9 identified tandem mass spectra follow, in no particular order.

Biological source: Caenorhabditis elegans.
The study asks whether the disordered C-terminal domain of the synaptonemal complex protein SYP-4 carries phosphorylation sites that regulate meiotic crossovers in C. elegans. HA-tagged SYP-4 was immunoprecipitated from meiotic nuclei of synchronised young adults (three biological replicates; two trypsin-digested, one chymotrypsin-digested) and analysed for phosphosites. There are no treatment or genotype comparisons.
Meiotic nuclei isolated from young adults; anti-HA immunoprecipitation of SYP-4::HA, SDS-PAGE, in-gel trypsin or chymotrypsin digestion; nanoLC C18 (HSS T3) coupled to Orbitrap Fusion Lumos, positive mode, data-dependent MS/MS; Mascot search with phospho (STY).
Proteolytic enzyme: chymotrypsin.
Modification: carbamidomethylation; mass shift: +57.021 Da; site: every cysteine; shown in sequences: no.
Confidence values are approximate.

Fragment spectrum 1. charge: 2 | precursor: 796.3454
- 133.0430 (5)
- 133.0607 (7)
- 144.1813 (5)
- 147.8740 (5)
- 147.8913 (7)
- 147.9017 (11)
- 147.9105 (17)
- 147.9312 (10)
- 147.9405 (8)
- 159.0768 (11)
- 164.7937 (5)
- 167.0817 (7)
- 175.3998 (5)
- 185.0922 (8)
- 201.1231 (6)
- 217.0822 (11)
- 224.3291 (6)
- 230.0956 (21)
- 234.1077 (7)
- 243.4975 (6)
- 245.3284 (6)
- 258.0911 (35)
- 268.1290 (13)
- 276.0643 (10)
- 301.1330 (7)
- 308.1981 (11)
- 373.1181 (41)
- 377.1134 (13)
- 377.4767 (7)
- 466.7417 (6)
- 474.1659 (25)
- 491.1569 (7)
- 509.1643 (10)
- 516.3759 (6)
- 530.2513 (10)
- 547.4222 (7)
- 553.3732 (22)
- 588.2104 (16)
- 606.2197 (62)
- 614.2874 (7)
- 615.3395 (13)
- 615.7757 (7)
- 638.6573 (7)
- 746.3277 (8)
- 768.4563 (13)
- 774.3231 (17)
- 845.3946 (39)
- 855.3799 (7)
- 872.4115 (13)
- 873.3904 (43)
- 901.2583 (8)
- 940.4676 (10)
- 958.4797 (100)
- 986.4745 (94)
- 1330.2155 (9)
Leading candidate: EVDNRCVIPCDTN
Chance of being right: 99%
Modified residues: only the fixed ones; Molecular formula: C62H102N20O25S2; Theoretical neutral mass: 1590.6766 Da; Error: -0.2 ppm; Intensity explained: 62%; Peptide ends: one end was not made by the enzyme
Interpreted peaks:
958.4797,a8+
986.4745,b8+
606.2197,y5+
873.3904,b7+
373.1181,int(PCD)
845.3946,a7+
474.1659,int(PCDT)
774.3231,b6+
588.2104,y5-H2O+
377.1134,int(CDT)
217.0822,y2-NH3+
530.2513,int(NRCV)
509.1643,y4+
746.3277,a6+
855.3799,b7-H2O+
491.1569,y4-H2O+
133.0607,y1+
614.2874,b5+
615.7757,y10-H2O++
234.1077,y2+
201.1231,a2+
133.0430,immonium C(cam)

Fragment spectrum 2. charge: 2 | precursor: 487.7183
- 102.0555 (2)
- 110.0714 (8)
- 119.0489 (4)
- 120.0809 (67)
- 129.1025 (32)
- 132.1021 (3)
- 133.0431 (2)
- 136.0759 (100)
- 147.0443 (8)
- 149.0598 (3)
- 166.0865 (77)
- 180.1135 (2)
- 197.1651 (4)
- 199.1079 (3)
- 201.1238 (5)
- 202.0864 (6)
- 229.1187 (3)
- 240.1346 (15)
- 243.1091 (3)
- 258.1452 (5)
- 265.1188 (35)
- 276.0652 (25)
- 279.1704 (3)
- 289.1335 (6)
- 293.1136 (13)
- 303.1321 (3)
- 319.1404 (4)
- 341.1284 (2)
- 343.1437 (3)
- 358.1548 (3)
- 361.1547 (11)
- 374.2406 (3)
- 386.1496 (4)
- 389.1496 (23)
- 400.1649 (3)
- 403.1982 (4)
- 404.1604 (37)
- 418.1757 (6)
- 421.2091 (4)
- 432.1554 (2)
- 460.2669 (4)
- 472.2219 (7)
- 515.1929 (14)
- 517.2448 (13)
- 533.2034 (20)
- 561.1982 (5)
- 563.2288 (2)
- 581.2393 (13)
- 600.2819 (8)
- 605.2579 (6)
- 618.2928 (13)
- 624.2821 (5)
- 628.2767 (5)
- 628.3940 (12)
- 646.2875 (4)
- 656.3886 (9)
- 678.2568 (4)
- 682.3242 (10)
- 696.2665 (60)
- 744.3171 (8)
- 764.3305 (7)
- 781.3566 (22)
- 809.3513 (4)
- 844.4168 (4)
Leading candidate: YEKCDIF
Chance of being right: 99%
Modified residues: only the fixed ones; Molecular formula: C44H63N9O14S; Theoretical neutral mass: 973.4215 Da; Error: +0.5 ppm; Intensity explained: 72%; Peptide ends: one end was not made by the enzyme
Interpreted peaks:
136.0759,immonium Y
166.0865,y1+
120.0809,immonium F
696.2665,b5+
404.1604,int(KCD)
265.1188,a2+
276.0652,int(CD)
389.1496,int(CDI)
781.3566,a6+
533.2034,int(EKCD)
240.1346,int(EK-H2O)
293.1136,b2+
517.2448,int(KCDI)
581.2393,b4+
682.3242,y5+
289.1335,int(KC)
418.1757,int(EKC)
258.1452,int(EK)
201.1238,int(DI-CO)
421.2091,b3+
678.2568,b5-H2O+
403.1982,b3-H2O+
809.3513,b6+
400.1649,int(EKC-H2O)
279.1704,y2+
229.1187,int(DI)
102.0555,immonium E
133.0431,immonium C(cam)
563.2288,b4-H2O+

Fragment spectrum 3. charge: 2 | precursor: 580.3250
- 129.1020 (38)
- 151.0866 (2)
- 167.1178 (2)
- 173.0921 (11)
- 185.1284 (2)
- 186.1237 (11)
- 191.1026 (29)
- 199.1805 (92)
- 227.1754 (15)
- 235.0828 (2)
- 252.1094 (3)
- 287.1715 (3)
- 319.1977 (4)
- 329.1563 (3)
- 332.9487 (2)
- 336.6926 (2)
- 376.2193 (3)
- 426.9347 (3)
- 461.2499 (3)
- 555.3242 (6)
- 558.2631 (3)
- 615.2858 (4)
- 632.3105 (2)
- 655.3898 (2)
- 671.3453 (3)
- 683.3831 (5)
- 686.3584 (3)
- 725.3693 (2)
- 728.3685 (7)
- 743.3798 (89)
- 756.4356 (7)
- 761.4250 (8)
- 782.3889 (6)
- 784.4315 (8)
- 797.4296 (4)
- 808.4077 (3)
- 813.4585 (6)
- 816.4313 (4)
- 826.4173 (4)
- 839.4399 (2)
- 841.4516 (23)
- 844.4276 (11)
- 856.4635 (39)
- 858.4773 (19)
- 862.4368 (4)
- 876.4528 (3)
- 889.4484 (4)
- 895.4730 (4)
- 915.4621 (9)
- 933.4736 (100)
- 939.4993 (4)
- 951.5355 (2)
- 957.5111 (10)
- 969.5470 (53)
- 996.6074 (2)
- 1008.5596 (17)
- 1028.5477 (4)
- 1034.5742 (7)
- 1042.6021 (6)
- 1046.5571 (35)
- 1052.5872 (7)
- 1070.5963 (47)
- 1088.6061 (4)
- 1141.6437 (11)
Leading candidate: IIGDRQTGKTA
Chance of being right: 99%
Modified residues: none; Molecular formula: C48H86N16O17; Theoretical neutral mass: 1158.6357 Da; Error: -0.2 ppm; Intensity explained: 60%; Peptide ends: one end was not made by the enzyme
Interpreted peaks:
933.4736,y9+
199.1805,a2+
969.5470,b9+
1070.5963,b10+
1046.5571,y10+
191.1026,y2+
841.4516,b8+
227.1754,b2+
173.0921,y2-H2O+
186.1237,int(GK)
915.4621,y9-H2O+
761.4250,y7+
784.4315,b7+
1052.5872,b10-H2O+
756.4356,a7+
813.4585,a8+
555.3242,b5+
1042.6021,a10+
683.3831,b6+
1028.5477,y10-H2O+
319.1977,y3+
876.4528,y8+
287.1715,int(TGK)
376.2193,y4+
329.1563,int(GDR)
655.3898,a6+
951.5355,b9-H2O+

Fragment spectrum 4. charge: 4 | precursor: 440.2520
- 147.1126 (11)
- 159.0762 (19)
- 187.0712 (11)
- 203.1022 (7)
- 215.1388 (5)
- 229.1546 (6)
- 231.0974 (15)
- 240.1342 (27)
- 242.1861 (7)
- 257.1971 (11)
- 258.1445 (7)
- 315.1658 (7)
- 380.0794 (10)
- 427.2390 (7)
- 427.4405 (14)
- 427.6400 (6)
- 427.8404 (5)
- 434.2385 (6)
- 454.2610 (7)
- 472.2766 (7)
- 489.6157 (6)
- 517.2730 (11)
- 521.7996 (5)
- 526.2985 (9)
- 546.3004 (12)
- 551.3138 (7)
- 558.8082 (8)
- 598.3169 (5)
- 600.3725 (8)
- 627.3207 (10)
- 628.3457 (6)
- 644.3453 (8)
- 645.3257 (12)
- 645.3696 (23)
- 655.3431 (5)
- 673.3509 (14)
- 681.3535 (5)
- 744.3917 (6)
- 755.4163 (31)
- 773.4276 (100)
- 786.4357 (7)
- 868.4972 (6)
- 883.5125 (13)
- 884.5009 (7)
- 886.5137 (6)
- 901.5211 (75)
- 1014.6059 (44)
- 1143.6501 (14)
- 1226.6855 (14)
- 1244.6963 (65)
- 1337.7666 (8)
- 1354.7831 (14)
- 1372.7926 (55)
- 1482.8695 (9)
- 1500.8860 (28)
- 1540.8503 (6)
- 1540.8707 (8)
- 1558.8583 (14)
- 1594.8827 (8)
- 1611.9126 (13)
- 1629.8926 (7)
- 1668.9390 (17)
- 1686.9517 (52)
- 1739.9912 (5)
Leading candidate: AGEKKTEIKQVRNEK
Chance of being right: 99%
Modified residues: none; Molecular formula: C74H132N24O25; Theoretical neutral mass: 1756.9795 Da; Error: -0.4 ppm; Intensity explained: 71%; Peptide ends: one end was not made by the enzyme
Interpreted peaks:
773.4276,y6+
901.5211,y7+
1244.6963,y10+
1372.7926,y11+
1686.9517,y14+
1014.6059,y8+
755.4163,y6-H2O+
1500.8860,y12+
645.3696,y5+
159.0762,int(GE-CO)
1668.9390,y14-H2O+
231.0974,int(TE)
1354.7831,y11-H2O+
1226.6855,y10-H2O+
1143.6501,y9+
883.5125,y7-H2O+
546.3004,y4+
147.1126,y1+
257.1971,int(KK)
187.0712,int(GE)
1482.8695,y12-H2O+
258.1445,y2-H2O+
884.5009,y7-NH3+
315.1658,int(GEK)
242.1861,int(IK)
203.1022,int(TE-CO)
472.2766,int(KTEI)
744.3917,b7+
628.3457,y5-NH3+
598.3169,b6-NH3+

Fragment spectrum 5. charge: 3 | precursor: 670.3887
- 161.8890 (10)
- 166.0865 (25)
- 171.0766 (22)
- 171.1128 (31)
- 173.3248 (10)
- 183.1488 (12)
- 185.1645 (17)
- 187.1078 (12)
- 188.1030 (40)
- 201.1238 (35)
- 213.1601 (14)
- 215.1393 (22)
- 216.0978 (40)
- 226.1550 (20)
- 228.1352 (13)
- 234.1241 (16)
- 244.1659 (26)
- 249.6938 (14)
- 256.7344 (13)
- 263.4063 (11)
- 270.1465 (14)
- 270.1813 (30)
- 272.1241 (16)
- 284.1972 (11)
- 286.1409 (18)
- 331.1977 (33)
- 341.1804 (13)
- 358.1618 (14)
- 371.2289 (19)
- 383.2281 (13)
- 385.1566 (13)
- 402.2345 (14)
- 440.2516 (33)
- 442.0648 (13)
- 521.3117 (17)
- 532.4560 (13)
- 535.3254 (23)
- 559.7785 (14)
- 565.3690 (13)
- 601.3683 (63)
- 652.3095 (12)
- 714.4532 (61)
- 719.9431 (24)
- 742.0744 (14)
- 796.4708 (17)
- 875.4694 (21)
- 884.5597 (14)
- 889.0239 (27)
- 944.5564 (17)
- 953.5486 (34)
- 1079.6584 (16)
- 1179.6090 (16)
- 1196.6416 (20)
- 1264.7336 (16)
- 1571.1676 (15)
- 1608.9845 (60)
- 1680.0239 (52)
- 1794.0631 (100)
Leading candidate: NTNAGIVRDLAAVIAKASPK
Chance of being right: 99%
Modified residues: none; Molecular formula: C87H153N27O27; Theoretical neutral mass: 2008.1429 Da; Error: +0.7 ppm; Intensity explained: 53%; Peptide ends: one end was not made by the enzyme
Interpreted peaks:
1794.0631,y18+
601.3683,y6+
714.4532,y7+
1608.9845,y16+
1680.0239,y17+
188.1030,a2+
216.0978,b2+
331.1977,y3+
171.1128,int(GI)
270.1813,int(GIV)
889.0239,y18-NH3++
244.1659,y2+
719.9431,y14++
226.1550,y2-H2O+
1196.6416,b12+
185.1645,int(IV-CO)
1179.6090,b12-NH3+
213.1601,int(IV)
884.5597,y9+
402.2345,y4+
284.1972,int(AVI)

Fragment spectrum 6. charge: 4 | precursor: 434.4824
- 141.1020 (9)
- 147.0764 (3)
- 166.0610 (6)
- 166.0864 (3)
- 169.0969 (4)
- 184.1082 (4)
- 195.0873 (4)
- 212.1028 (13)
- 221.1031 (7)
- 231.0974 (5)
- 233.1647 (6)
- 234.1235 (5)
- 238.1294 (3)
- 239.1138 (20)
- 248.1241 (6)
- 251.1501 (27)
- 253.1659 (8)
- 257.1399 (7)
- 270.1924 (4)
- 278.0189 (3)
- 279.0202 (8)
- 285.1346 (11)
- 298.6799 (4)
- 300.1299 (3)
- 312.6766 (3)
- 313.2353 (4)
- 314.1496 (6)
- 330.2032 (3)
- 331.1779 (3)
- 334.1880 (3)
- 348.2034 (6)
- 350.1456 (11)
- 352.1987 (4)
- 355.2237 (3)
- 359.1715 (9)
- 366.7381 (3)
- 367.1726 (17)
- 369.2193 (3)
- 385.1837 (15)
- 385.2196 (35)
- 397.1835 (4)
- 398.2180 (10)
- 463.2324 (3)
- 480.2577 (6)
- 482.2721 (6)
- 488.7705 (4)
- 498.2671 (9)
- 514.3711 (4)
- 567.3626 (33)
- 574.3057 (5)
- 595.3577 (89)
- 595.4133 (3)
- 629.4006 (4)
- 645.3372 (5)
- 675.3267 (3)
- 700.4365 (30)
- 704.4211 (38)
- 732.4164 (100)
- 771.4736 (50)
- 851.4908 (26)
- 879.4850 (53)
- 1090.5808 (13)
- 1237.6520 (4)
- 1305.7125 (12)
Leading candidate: IRDPIHFPNFIHTQ
Chance of being right: 99%
Modified residues: none; Molecular formula: C81H119N23O20; Theoretical neutral mass: 1733.9002 Da; Error: +0.2 ppm; Intensity explained: 74%; Peptide ends: one end was not made by the enzyme
Interpreted peaks:
732.4164,b6+
595.3577,b5+
879.4850,b7+
704.4211,a6+
385.2196,b3+
567.3626,a5+
251.1501,int(IH)
851.4908,a7+
239.1138,int(HT)
367.1726,y3-H2O+
385.1837,y3+
1090.5808,b9+
212.1028,int(PN)
285.1346,int(HF)
398.2180,int(IHF)
359.1715,int(FPN)
498.2671,y4+
253.1659,b2-NH3+
221.1031,int(HT-H2O)
257.1399,int(HF-CO)
482.2721,b4+
480.2577,y4-H2O+
348.2034,int(PIH)
248.1241,y2+
645.3372,y5+
231.0974,y2-NH3+
352.1987,int(IHT)
270.1924,b2+
1237.6520,b10+
184.1082,b3-H2O++
488.7705,b8++
334.1880,int(IHT-H2O)
463.2324,int(DPIH)
147.0764,y1+

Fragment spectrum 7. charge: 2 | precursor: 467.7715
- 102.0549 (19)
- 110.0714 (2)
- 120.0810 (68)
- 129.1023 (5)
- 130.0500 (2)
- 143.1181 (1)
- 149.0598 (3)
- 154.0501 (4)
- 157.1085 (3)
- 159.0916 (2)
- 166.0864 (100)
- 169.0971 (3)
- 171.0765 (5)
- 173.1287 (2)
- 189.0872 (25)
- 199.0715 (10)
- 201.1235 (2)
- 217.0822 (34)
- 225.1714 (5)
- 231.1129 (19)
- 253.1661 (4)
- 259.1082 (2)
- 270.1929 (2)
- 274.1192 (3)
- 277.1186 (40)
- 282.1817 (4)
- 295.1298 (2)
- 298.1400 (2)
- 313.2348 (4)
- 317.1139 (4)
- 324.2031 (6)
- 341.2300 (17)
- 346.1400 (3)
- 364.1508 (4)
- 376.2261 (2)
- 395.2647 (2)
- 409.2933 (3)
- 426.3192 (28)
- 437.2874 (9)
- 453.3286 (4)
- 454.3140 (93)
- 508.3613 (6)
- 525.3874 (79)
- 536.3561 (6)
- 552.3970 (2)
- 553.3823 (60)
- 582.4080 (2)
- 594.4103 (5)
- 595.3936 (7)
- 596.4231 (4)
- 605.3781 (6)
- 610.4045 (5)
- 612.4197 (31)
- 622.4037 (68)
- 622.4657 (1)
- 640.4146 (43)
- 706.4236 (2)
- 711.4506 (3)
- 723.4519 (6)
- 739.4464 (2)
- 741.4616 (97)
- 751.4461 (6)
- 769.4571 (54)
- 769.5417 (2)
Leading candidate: RLALVSEF
Chance of being right: 99%
Modified residues: none; Molecular formula: C43H71N11O12; Theoretical neutral mass: 933.5284 Da; Error: +0.1 ppm; Intensity explained: 87%; Peptide ends: one end was not made by the enzyme
Interpreted peaks:
166.0864,y1+
741.4616,a7+
454.3140,b4+
525.3874,a5+
120.0810,immonium F
622.4037,b6-H2O+
553.3823,b5+
769.4571,b7+
640.4146,b6+
277.1186,y2-H2O+
217.0822,int(SE)
612.4197,a6+
426.3192,a4+
189.0872,int(SE-CO)
102.0549,immonium E
341.2300,b3+
199.0715,int(SE-H2O)
437.2874,b4-NH3+
751.4461,b7-H2O+
324.2031,b3-NH3+
536.3561,b5-NH3+
313.2348,a3+
253.1661,b2-NH3+
364.1508,y3-H2O+
295.1298,y2+
270.1929,b2+
376.2261,b7-H2O++

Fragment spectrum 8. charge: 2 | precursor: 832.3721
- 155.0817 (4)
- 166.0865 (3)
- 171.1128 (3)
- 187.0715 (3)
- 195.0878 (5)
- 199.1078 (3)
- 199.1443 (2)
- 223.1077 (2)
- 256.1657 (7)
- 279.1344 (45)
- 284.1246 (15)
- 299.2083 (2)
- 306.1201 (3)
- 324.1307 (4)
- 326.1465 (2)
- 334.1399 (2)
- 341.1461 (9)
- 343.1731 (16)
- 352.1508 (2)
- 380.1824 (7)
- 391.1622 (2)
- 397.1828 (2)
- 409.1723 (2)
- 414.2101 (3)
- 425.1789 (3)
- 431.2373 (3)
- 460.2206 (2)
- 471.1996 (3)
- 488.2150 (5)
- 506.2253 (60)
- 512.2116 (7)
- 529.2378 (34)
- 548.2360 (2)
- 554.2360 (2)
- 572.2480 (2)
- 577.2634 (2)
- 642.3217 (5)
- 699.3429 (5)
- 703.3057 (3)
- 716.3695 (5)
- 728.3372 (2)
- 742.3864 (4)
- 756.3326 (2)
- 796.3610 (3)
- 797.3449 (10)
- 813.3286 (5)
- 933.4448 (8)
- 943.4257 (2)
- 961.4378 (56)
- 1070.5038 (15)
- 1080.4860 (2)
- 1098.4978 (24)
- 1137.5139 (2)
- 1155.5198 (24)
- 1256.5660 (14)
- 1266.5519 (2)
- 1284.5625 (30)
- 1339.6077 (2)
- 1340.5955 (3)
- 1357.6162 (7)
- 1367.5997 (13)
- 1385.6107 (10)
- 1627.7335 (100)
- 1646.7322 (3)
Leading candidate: RADADLGDFHGETPY
Chance of being right: 99%
Modified residues: none; Molecular formula: C72H102N20O26; Theoretical neutral mass: 1662.7274 Da; Error: +1.3 ppm; Intensity explained: 60%; Peptide ends: one end was not made by the enzyme
Interpreted peaks:
961.4378,b9+
279.1344,y2+
529.2378,b5+
1284.5625,b12+
1155.5198,b11+
1098.4978,b10+
343.1731,b3+
1070.5038,a10+
1256.5660,a12+
1367.5997,b13-H2O+
1385.6107,b13+
797.3449,b8-NH3+
933.4448,a9+
512.2116,b5-NH3+
1357.6162,a13+
380.1824,y3+
195.0878,int(HG)
642.3217,b6+
699.3429,b7+
324.1307,int(HGE)
187.0715,int(AD)
425.1789,int(HGET)
306.1201,int(HGE-H2O)
199.1078,int(TP)
471.1996,int(FHGE)
796.3610,b8-H2O+
703.3057,y6+
414.2101,b4+
171.1128,int(LG)
943.4257,b9-H2O+
1080.4860,b10-H2O+
1266.5519,b12-H2O+
326.1465,b3-NH3+
1137.5139,b11-H2O+
548.2360,y5-H2O+
397.1828,b4-NH3+

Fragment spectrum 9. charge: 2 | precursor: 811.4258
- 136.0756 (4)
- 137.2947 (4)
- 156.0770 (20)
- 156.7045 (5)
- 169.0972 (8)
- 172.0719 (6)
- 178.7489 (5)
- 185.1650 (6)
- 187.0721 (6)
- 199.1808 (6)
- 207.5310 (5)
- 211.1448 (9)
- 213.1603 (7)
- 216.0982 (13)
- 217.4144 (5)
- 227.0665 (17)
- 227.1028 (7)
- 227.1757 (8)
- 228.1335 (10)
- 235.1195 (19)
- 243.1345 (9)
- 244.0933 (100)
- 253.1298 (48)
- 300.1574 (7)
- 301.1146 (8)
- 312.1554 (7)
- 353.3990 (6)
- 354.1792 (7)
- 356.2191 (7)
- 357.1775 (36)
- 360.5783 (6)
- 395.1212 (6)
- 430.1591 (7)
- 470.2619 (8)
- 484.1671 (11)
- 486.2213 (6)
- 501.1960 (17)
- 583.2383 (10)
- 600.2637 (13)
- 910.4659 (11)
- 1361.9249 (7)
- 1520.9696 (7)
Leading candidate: DQIIEINLDTLTPH
Chance of being right: 99%
Modified residues: none; Molecular formula: C71H116N18O25; Theoretical neutral mass: 1620.8359 Da; Error: +0.7 ppm; Intensity explained: 62%; Peptide ends: one end was not made by the enzyme
Interpreted peaks:
244.0933,b2+
253.1298,y2+
357.1775,b3+
156.0770,y1+
235.1195,y2-H2O+
227.0665,b2-NH3+
216.0982,a2+
910.4659,y8+
228.1335,int(IN)
243.1345,int(IE)
470.2619,b4+
227.1757,int(II)
354.1792,y3+
356.2191,int(IIE)
199.1808,int(II-CO)